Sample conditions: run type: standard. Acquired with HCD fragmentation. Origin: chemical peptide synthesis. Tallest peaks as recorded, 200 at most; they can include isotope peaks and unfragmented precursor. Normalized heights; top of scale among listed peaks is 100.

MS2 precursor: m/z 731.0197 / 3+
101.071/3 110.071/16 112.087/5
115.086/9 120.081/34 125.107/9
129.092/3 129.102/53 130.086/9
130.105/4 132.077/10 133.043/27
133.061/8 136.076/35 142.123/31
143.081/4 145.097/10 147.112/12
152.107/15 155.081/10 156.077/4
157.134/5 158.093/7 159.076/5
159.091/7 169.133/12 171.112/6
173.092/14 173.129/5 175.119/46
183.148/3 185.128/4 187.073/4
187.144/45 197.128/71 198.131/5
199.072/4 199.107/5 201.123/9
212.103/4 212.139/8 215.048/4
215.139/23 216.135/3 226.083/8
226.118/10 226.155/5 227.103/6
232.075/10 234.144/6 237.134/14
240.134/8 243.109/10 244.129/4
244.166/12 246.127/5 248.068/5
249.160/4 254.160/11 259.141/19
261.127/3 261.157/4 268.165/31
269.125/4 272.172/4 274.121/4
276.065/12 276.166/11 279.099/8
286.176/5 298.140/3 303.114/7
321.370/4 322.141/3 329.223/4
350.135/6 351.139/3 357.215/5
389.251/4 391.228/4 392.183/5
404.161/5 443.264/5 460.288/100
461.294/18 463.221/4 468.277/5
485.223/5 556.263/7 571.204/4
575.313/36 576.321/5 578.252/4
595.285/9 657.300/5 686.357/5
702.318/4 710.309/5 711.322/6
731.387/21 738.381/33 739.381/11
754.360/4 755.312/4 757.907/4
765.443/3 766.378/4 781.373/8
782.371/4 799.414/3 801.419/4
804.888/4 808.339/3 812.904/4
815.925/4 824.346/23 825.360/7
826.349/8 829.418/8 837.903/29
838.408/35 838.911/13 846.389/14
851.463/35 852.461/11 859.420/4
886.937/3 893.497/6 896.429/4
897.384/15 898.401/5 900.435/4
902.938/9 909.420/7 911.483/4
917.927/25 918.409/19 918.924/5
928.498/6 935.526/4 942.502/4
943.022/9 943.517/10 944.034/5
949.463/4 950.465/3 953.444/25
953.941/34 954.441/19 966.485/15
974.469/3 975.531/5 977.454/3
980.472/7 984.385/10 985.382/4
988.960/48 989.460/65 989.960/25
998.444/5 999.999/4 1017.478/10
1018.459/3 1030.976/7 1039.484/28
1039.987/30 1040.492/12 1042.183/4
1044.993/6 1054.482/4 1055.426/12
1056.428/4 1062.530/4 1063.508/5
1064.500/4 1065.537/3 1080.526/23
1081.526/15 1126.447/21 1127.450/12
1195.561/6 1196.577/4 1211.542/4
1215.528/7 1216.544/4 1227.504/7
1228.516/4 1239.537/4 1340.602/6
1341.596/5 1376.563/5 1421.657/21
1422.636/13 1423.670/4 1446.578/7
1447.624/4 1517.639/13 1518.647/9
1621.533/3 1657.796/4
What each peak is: [(112.087, "Imm-R-17"), (115.086, "int AA-28"), (133.043, "Imm-C(cam)"), (136.076, "Imm-Y"), (143.081, "int AA"), (145.097, "int TA-28"), (155.081, "int TA-18"), (157.134, "int AI-28"), (158.093, "y(1)-17"), (159.076, "int DA-28"), (173.092, "int TA"), (175.119, "y(1)"), (185.128, "int AI"), (187.073, "int DA"), (187.144, "a(2)"), (197.128, "b(2)-18"), (198.131, "b(2)-18+i"), (199.107, "int PE-28"), (215.139, "b(2)"), (226.118, "int TAA-18"), (227.103, "int PE"), (232.075, "int AC[Carbamidomethyl]"), (244.129, "int TAA"), (254.160, "int PR"), (259.141, "y(2)-17"), (268.165, "b(3)-18"), (276.166, "y(2)"), (279.099, "int YD"), (286.176, "b(3)"), (303.114, "int AAC[Carbamidomethyl]"), (350.135, "int YDA"), (357.215, "b(4)"), (389.251, "y(3)"), (392.183, "int DLY"), (404.161, "int TAAC[Carbamidomethyl]"), (443.264, "y(4)-17"), (460.288, "y(4)"), (461.294, "y(4)+i"), (463.221, "int LYDA"), (556.263, "b(10)(2+)"), (571.204, "int PEDND"), (575.313, "y(5)"), (576.321, "y(5)+i"), (595.285, "int PRPED"), (702.318, "y(12)-18(2+)"), (711.322, "y(12)(2+)"), (738.381, "y(6)"), (739.381, "y(6)+i"), (837.903, "y(14)(2+)"), (838.408, "y(14)(2+)+i"), (838.911, "y(14)(2+)+2i"), (851.463, "y(7)"), (852.461, "y(7)+i"), (909.420, "y(15)-17(2+)"), (917.927, "y(15)(2+)"), (949.463, "y(8)-17"), (950.465, "y(8)-17+i"), (953.444, "y(16)(2+)"), (953.941, "y(16)(2+)+i"), (954.441, "y(16)(2+)+2i"), (966.485, "y(8)"), (988.960, "y(17)(2+)"), (989.460, "y(17)(2+)+i"), (989.960, "y(17)(2+)+2i"), (1030.976, "y(18)-17(2+)"), (1039.484, "y(18)(2+)"), (1039.987, "y(18)(2+)+i"), (1040.492, "y(18)(2+)+2i"), (1062.530, "y(9)-18"), (1063.508, "y(9)-17"), (1080.526, "y(9)"), (1081.526, "y(9)+i"), (1195.561, "y(10)"), (1340.602, "b(12)"), (1341.596, "b(12)+i"), (1421.657, "y(12)"), (1657.796, "y(14)-17")]
Proposed peptide: LTAAC[Carbamidomethyl]PRPEDNDLYDAITR, probability 99%
PTMs: carbamidomethylation on C5 | Chemical formula: C92H147N27O33S | Calculated monoisotopic mass: 2190.0375 Da | Matched intensity: 59% | Bond coverage: 16 of 18 | Precursor neutral mass: 2190.037 Da | Order taken from the database: P6-R7, P8-E9